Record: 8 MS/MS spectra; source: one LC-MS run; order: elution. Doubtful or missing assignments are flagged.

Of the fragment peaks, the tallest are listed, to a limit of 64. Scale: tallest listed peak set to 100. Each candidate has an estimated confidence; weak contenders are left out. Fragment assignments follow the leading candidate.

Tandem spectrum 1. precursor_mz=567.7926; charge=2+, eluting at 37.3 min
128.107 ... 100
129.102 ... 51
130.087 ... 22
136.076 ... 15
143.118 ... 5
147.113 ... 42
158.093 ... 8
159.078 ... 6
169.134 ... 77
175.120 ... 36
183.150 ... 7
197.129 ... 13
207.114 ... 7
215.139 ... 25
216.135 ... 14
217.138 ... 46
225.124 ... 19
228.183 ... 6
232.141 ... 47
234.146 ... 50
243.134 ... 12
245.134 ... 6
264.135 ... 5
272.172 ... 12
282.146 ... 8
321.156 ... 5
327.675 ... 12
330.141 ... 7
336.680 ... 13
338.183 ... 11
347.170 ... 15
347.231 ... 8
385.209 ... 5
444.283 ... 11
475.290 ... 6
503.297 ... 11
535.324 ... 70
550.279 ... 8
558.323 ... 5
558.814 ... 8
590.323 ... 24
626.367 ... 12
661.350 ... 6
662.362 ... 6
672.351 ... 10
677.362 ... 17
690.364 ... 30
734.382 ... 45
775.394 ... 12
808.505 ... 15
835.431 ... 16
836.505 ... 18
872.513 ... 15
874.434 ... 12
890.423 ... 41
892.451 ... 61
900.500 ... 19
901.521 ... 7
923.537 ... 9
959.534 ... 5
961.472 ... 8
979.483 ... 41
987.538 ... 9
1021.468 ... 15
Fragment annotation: 175.120 is y1 +R, 503.297 is y5, 590.323 is y6 +S, 677.362 is y7 +S, 734.382 is y8 +G, 835.431 is y9 +T, 892.451 is y10 +G, 979.483 is y11 +S, 243.134 is b2 +[Acetyl]-LS, 158.093 is y1-17, 874.434 is y10-18, 961.472 is y11-18, 225.124 is b2-18, 282.146 is b3-18, 128.107 is a1, 215.139 is a2
Sequence: [Acetyl]-LSGTGSSGATVR
Estimated confidence: more likely than not, 80%
Not ruled out: other, less likely, 20%

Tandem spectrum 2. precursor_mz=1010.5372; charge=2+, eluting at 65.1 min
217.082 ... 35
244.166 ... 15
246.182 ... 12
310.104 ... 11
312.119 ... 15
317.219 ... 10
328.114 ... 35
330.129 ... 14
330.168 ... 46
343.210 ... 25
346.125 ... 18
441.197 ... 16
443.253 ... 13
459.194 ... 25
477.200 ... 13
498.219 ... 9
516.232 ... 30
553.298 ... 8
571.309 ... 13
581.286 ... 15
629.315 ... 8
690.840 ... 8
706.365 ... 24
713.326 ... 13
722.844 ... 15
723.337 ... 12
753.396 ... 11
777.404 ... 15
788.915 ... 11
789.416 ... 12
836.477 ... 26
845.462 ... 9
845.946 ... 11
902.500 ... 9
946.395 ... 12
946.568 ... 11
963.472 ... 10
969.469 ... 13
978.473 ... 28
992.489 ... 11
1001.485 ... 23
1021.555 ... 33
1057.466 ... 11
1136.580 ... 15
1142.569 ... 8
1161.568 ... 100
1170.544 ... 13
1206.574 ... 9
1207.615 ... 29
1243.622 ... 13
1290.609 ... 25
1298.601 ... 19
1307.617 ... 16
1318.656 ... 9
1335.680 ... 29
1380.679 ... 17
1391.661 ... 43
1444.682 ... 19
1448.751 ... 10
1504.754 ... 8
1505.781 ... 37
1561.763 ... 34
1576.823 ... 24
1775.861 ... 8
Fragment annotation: 244.166 is y2 +PK, 836.477 is y7, 1021.555 is y9 +GQ, 1136.580 is y10 +D, 1207.615 is y11 +A, 1335.680 is y12 +Q, 1448.751 is y13 +L, 1505.781 is y14 +G, 753.396 is y14(2+), 1576.823 is y15 +A, 788.915 is y15(2+), 845.462 is y16(2+) +L, 217.082 is b2 +SE, 330.168 is b3 +L, 443.253 is b4 +L, 571.309 is b6 +AG, 1318.656 is y12-17, 553.298 is b6-18, 789.416 is y15(2+) M+1
Sequence: SELLAGLQADGQPRPNQPK as its M+1 isotope
Estimated confidence: almost certain, 99%
Molecular formula: C86H143N27O29; Theoretical neutral mass: 2018.0545 Da; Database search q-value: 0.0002

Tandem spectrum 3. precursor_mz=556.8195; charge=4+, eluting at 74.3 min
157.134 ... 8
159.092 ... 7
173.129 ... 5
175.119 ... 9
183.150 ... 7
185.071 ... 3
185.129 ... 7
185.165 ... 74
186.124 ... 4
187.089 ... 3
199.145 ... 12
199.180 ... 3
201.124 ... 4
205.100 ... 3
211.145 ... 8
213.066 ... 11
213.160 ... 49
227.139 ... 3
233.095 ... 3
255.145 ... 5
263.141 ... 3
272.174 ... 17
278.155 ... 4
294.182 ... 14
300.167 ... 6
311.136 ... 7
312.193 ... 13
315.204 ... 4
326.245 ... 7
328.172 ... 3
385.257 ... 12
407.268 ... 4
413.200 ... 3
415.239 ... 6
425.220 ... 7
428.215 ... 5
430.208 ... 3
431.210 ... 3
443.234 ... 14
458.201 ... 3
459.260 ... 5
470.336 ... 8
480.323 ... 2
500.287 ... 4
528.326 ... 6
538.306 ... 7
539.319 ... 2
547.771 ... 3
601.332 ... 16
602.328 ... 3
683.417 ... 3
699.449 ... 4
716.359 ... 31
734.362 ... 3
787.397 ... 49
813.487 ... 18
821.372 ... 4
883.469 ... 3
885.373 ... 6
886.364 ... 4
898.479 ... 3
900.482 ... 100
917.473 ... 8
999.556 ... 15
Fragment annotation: 175.119 is y1 +R, 272.174 is y2 +P, 385.257 is y3 +L, 500.287 is y4 +D, 601.332 is y5 +T, 716.359 is y6 +D, 787.397 is y7 +A, 900.482 is y8 +L, 999.556 is y9 +V, 255.145 is y2-17, 326.245 is internal IVL
Sequence: ITLELGGKSPNIVLADTDLPR as its M+2 isotope
Estimated confidence: highly likely, 90%
Molecular formula: C98H168N26O32; Theoretical neutral mass: 2221.2318 Da; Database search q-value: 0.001

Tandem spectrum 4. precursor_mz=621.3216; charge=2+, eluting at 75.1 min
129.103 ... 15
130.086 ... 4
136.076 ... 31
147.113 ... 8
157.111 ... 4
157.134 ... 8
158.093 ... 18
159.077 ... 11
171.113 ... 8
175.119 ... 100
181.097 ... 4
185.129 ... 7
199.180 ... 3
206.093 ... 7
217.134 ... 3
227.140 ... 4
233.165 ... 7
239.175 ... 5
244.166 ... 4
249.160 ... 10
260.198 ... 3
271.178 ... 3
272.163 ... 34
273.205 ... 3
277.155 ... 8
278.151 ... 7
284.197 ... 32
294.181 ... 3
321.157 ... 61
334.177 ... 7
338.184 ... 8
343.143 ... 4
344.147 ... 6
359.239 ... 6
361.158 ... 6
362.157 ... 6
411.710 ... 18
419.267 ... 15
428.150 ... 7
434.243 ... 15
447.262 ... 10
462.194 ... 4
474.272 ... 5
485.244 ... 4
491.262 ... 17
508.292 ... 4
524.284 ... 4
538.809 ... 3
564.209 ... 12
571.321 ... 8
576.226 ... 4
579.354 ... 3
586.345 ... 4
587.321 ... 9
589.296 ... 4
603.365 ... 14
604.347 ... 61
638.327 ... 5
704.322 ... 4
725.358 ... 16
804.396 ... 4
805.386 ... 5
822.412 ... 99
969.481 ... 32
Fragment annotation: 175.119 is y1 +R, 524.284 is y4 +YVS, 638.327 is y5 +N, 725.358 is y6 +S, 822.412 is y7 +P, 411.710 is y7(2+), 969.481 is y8 +F, 485.244 is y8(2+), 159.077 is b2 +TG, 272.163 is b3 +I, 158.093 is y1-17, 804.396 is y7-18, 805.386 is y7-17, 244.166 is a3, 171.113 is internal GI, 136.076 is Imm-Y
Sequence: TGIFPSNYVSR as its M+1 isotope
Estimated confidence: almost certain, 99%
Molecular formula: C56H85N15O17; Theoretical neutral mass: 1239.6248 Da; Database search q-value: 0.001

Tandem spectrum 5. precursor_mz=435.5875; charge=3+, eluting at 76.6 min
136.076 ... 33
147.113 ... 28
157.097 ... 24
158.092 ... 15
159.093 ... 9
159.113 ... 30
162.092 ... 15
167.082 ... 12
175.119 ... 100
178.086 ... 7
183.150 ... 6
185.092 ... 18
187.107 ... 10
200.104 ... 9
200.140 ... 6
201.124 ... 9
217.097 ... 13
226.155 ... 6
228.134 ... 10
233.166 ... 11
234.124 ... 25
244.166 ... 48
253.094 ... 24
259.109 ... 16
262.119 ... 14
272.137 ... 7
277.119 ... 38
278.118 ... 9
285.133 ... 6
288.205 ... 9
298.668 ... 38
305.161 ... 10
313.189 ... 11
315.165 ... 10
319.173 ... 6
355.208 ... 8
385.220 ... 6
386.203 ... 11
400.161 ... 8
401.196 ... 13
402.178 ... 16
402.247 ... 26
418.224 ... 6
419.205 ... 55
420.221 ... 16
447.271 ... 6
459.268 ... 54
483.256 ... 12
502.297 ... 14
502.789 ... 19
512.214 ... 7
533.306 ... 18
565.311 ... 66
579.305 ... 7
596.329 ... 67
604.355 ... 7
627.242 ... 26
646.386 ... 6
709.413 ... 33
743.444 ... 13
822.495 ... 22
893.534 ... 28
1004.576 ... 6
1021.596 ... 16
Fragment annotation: 175.119 is y1 +R, 402.247 is y3 +LN, 459.268 is y4 +G, 298.668 is y5(2+) +H, 355.208 is y6(2+) +I, 822.495 is y7 +L, 893.534 is y8 +A, 447.271 is y8(2+), 1021.596 is y9 +Q, 604.355 is y11(2+) +SV, 185.092 is b2 +PS, 483.256 is b5 +VQA, 158.092 is y1-17, 272.137 is y2-17, 385.220 is y3-17, 502.789 is y9-17(2+), 167.082 is b2-18, 157.097 is a2, 159.113 is internal SV-28, 187.107 is internal SV, 200.104 is internal QA, 200.140 is internal VQ-28, 228.134 is internal VQ, 313.189 is internal QAL, 315.165 is internal SVQ, 386.203 is internal SVQA
Sequence: PSVQALIHGLNR
Estimated confidence: almost certain, 99%
Molecular formula: C57H97N19O16; Theoretical neutral mass: 1303.7361 Da; Precursor mass error: +3.5 ppm; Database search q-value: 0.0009

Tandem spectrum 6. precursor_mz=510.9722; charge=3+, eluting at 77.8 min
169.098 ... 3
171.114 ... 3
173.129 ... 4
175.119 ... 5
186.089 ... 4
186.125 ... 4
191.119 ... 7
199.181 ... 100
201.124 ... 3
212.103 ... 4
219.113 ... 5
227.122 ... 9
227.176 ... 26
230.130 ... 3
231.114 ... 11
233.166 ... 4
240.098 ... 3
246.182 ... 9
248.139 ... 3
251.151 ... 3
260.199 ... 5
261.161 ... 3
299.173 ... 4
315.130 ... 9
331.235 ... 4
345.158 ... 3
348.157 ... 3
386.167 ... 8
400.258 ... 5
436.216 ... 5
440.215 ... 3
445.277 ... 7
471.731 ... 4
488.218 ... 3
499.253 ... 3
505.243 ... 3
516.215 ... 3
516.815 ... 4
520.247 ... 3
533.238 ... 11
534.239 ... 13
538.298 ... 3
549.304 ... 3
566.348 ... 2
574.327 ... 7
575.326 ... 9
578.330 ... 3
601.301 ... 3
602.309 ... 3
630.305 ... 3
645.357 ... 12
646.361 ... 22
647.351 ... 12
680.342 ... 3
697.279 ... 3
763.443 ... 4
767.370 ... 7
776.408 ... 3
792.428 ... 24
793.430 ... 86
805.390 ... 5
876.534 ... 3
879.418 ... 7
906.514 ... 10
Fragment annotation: 578.330 is y5, 763.443 is y6 +K[Carbamidomethyl], 876.534 is y7 +I, 516.815 is y9(2+) +GV, 566.348 is y10(2+) +V, 212.103 is b2-18, 538.298 is b6-18
Sequence: QTVAVGVIK[Carbamidomethyl]AVNFK
Estimated confidence: about even, 40%
Not ruled out: other, about even, 60%

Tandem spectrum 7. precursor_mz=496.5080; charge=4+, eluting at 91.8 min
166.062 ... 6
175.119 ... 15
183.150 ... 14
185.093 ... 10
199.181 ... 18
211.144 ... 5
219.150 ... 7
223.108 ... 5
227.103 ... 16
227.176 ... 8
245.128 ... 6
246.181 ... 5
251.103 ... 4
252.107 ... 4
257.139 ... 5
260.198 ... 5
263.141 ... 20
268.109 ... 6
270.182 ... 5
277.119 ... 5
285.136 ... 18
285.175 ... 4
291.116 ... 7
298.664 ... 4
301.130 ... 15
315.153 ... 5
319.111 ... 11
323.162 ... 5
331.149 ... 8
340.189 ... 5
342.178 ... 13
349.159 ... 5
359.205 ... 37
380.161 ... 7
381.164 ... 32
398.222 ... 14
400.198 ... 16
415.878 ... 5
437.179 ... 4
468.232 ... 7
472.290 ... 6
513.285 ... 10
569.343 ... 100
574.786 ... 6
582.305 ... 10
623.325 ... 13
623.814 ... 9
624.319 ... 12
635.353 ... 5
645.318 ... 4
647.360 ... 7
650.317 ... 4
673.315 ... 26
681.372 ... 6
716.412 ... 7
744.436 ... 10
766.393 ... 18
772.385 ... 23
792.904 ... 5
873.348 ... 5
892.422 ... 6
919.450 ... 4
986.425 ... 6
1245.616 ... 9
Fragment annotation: 260.198 is y2 +LK, 574.786 is y9(2+), 1245.616 is y10 +P, 415.878 is y10(3+), 792.904 is y13(2+) +PEL, 398.222 is b3 +LFH, 624.319 is b5 +PE
Sequence: LFHPELPDDMEREILK as its M+1 isotope
Estimated confidence: more likely than not, 70%
Not ruled out: other, less likely, 30%

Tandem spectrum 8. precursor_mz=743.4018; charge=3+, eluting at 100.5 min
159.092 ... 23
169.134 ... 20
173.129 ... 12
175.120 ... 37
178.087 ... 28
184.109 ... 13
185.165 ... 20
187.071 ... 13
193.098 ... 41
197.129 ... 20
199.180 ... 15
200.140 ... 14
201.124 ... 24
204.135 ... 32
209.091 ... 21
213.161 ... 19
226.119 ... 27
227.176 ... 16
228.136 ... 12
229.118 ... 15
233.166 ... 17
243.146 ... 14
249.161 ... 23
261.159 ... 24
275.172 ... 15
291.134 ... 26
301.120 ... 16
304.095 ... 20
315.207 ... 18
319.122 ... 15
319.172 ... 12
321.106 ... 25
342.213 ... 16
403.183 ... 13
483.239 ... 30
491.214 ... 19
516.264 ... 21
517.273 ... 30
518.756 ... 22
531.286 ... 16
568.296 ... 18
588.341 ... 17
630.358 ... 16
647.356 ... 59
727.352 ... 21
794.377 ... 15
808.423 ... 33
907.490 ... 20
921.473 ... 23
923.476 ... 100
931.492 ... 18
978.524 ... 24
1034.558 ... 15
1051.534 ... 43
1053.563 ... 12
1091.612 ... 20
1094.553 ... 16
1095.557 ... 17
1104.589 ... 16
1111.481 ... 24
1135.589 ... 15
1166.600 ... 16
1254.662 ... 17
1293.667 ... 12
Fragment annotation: none made
Sequence: no confident match

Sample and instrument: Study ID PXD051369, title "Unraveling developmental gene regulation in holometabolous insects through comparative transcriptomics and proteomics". Organism: Bombyx mori. Conditions of this sample: material: whole animal; time: pupa, day 3 post-pupation; stage: pupa. Digestion protease: trypsin. Peptides were fragmented with HCD and the spectra were recorded on Orbitrap Exploris 480.